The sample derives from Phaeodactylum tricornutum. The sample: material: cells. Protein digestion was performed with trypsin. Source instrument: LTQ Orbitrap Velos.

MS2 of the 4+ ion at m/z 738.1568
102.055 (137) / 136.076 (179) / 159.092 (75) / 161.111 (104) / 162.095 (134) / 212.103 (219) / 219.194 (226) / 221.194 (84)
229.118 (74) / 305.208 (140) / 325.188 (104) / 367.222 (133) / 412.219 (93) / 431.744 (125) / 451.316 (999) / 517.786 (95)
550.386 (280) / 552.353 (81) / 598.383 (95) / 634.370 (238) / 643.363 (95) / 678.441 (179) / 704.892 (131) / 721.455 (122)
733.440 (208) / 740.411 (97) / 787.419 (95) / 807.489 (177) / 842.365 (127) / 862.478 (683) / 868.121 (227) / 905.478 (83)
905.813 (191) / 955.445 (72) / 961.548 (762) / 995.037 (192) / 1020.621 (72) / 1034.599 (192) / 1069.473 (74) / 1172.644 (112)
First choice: [iTRAQ8plex]-ETVVEVPNISWEDIGGLEQVK[iTRAQ8plex]
Confidence: 0.99
Molecular formula: C118[13C]14H213N31[15N]2O42
Calculated monoisotopic mass: 2948.5956 Da
Precursor mass error: +0.8 ppm
Explained intensity: 63%
Backbone bonds with an ion: 10 of 20
Protein match: Cell division cycle protein 48 (hCdc48, B5Y3R0)
Taxon: Phaeodactylum tricornutum
Precursor neutral mass: 2948.598 Da
Order taken from the database: E1-V3, P7-N8, I9-I14, G15-L17
Ion assignments:
  451.316 y1
  961.548 b6
  862.478 b5
  550.386 y2
  634.370 b3
  212.103 internal PN
  733.440 b4
  1034.599 y7
  995.037 y15 2+
  678.441 y3
  807.489 y4
  102.055 imm(E)
  1172.644 b8
  325.188 internal PNI
  412.219 internal PNIS
  159.092 imm(W)
  229.118 internal VE